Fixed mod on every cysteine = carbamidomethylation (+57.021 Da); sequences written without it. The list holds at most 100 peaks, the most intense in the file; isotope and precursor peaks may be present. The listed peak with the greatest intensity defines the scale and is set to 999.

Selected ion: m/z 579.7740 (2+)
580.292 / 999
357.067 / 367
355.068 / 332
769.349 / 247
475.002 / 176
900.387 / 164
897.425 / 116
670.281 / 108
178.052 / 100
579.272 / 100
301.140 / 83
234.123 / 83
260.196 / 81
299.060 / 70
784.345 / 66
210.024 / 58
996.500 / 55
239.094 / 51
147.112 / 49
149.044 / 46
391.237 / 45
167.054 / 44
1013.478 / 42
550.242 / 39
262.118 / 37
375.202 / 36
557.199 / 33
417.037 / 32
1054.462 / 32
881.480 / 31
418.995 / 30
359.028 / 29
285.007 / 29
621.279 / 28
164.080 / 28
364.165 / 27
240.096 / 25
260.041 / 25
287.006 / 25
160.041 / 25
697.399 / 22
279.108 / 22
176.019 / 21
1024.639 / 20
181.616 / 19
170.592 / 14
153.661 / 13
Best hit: NFLYAWCGK 0.99
Modified residues: only the fixed ones; Matched intensity: 12%; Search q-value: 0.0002; Source protein: ATP-dependent RNA helicase A (DHX9, Q08211); Protein's organism: Homo sapiens; Measured neutral mass: 1157.533 Da; Residues the ladder does not order: N1-F2, C7-G8
Fragment matches: y1 147.112; a2 234.123; b2 262.118; y3 364.165; b3 375.202; y4 550.242; y5 621.279; y6 784.345; y7 897.425

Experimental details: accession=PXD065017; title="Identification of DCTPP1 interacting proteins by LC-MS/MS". Sample from Homo sapiens. Sample conditions: strain: HTR-8/SVneo; material: cell lysate; treatment: anti-HA immunoprecipitation; extract: anti-HA immunoprecipitate, in-gel tryptic digest. Digestion enzyme: trypsin. The measurements were made on Orbitrap Eclipse. Fragments with a clear isotope pattern were recalculated as singly charged ions.